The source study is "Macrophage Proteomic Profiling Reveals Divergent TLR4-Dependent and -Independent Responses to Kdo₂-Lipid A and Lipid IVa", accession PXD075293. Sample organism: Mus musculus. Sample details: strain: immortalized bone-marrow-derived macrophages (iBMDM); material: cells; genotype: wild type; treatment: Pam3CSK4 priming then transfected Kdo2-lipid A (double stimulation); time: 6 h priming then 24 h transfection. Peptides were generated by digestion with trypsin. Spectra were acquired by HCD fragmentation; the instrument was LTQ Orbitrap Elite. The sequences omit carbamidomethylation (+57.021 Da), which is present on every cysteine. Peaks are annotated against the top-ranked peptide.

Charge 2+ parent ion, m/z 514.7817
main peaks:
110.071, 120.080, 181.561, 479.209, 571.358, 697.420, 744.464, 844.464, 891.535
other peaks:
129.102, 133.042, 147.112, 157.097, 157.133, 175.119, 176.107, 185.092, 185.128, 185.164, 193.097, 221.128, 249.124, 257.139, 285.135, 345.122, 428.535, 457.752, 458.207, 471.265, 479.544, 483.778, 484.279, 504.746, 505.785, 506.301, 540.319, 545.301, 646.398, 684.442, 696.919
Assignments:
175.119 y1 +R
571.358 y5
684.442 y6 +L
844.464 y7 +C
471.265 y8++ +P
185.092 b2 +SP
345.122 b3 +C
458.207 b4 +L
157.097 a2
133.042 immonium C(cam)
Suggested sequence: SPCLPVLSR
Assignment confidence: near certain, 99%
Not ruled out: nothing close
Chemical formula: C44H77N13O13S; Intensity explained: 32%; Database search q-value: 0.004; Protein match: Importin subunit alpha-7 (Kpna6, O35345); Organism: Mus musculus; Neutral mass: 1027.549 Da; Order not shown by the fragments: P5-S8